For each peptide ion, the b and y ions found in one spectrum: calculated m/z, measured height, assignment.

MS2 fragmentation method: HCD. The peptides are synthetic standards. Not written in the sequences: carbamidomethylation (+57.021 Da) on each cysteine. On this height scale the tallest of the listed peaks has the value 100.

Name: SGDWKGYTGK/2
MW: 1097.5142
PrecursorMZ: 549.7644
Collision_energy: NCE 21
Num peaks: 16
145.061 5 b2
147.113 15 y1
204.134 16 y2
260.088 29 b3
305.182 18 y3
420.224 100 y7^2+
446.167 21 b4
477.738 40 y8^2+
506.248 13 y9^2+
525.267 58 y5
574.262 14 b5
653.362 30 y6
794.347 6 b7
839.441 19 y7
895.394 18 b8
952.416 15 b9

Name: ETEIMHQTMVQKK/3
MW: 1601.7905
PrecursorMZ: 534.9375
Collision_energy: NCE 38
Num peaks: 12
147.113 74 y1
231.098 27 b2
275.208 58 y2
403.266 26 y3
431.744 18 y7^2+
500.274 72 y8^2+
502.335 30 y4
565.794 38 y9^2+
622.336 13 y10^2+
633.375 22 y5
862.482 100 y7
999.540 22 y8

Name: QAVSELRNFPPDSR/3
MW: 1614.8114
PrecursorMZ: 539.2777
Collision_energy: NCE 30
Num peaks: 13
175.119 9 y1
200.103 4 b2
262.151 100 y2
286.145 20 y5^2+
299.171 4 b3
474.231 30 y4
551.294 30 y9^2+
571.283 42 y5
615.815 16 y10^2+
659.331 85 y11^2+
708.865 50 y12^2+
744.384 16 y13^2+
832.395 7 y7

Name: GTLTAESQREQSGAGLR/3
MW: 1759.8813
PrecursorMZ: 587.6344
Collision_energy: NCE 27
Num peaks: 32
159.076 5 b2
175.119 1 y1
272.160 2 b3
280.661 1 y6^2+
344.690 1 y7^2+
345.224 1 y3
373.208 6 b4
416.262 1 y4
444.245 2 b5
472.743 1 b9^2+
473.283 3 y5
487.262 5 y9^2+
537.265 1 b10^2+
551.292 6 y10^2+
560.315 5 y6
573.288 1 b6
594.808 30 y11^2+
601.294 1 b11^2+
644.810 1 b12^2+
659.329 52 y12^2+
660.320 1 b7
673.321 1 b13^2+
688.374 2 y7
694.847 81 y13^2+
737.350 2 b15^2+
745.371 100 y14^2+
793.892 1 b16^2+
801.913 23 y15^2+
817.416 1 y8
944.480 1 b9
1073.522 1 b10
1703.867 1 y16

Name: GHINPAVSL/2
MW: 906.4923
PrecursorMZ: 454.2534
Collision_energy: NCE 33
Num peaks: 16
110.071 2 imm(H)
132.102 41 y1
195.088 30 b2
219.134 83 y2
260.137 11 b5^2+
295.656 7 b6^2+
308.172 28 b3
318.202 2 y3
345.190 1 b7^2+
388.706 1 b8^2+
422.215 100 b4
486.292 1 y5
519.267 7 b5
590.305 49 b6
689.373 18 b7
776.405 3 b8

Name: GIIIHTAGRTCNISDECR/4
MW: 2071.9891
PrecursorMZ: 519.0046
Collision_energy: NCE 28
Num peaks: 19
171.113 18 b2
175.119 4 y1
284.197 3 b3
333.629 3 y5^2+
335.150 7 y2
394.213 2 b11^3+
464.192 9 y3
498.933 2 b14^3+
559.579 69 y14^3+
579.219 21 y4
597.274 19 y15^3+
634.969 100 y16^3+
647.838 33 b12^2+
666.251 38 y5
684.293 7 y11^2+
704.380 7 b13^2+
719.812 10 y12^2+
770.336 28 y13^2+
838.865 19 y14^2+